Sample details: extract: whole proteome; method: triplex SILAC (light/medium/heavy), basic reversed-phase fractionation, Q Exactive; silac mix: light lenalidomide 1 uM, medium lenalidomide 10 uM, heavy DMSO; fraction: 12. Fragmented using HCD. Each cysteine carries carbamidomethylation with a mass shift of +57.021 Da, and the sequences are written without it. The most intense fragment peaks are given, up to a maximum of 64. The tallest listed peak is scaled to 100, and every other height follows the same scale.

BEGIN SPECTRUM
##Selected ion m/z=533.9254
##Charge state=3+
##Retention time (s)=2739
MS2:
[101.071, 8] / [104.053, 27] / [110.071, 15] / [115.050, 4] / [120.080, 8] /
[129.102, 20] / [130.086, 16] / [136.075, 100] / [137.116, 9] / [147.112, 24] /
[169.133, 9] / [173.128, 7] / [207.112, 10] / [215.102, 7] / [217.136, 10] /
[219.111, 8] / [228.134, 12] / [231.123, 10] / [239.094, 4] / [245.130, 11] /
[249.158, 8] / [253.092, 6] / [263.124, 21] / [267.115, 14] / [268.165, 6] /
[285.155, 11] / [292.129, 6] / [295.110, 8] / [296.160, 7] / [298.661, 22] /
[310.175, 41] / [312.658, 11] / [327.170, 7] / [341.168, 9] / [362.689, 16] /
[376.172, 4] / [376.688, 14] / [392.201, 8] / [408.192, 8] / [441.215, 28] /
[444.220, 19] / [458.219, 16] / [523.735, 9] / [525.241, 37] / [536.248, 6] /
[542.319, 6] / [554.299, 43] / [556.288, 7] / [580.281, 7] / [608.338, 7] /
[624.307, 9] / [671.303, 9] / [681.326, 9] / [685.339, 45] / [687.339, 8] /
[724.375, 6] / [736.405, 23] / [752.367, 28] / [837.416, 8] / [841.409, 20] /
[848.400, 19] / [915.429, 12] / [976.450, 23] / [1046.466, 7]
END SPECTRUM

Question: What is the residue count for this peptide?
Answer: 14 residues in total.

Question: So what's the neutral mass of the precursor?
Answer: The neutral mass is 1598.754 Da, from (m/z − 1.00728) × 3.

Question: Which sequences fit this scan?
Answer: SGKHDVGAYMLMYK, probability 99%

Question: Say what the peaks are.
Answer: {"immonium M": 104.05, "immonium H": 110.07, "y1-H2O": 129.10, "y1-NH3": 130.09, "immonium Y": 136.08, "y1": 147.11, "int(DV)": 215.10, "int(ML-CO)": 217.14, "int(VGA)": 228.13, "int(ML)": 245.13, "int(HD)": 253.09, "b5++": 263.12, "int(YM-CO)": 267.12, "int(GAY)": 292.13, "int(YM)": 295.11, "y2": 310.18, "b6++": 312.66, "b7++": 341.17, "int(MLM)": 376.17, "b8++": 376.69, "b4-H2O": 392.20, "int(YML)": 408.19, "y3": 441.22, "b9++": 458.22, "b10++": 523.74, "b5": 525.24, "y4": 554.30, "b11++": 580.28, "b6": 624.31, "b7": 681.33, "y5": 685.34, "a8": 724.38, "b8": 752.37, "y6": 848.40, "b9": 915.43, "b10": 1046.47}

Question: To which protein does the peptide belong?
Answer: DNA-dependent protein kinase catalytic subunit (PRKDC, P78527), residues 3847 to 3860.

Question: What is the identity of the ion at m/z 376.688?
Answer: The peak at m/z 376.688 belongs to b8++, i.e. the first 8 residues (SGKHDVGA), charge 2+.

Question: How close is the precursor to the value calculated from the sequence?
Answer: Calculated m/z 533.9268 implies an error of -2.6 ppm.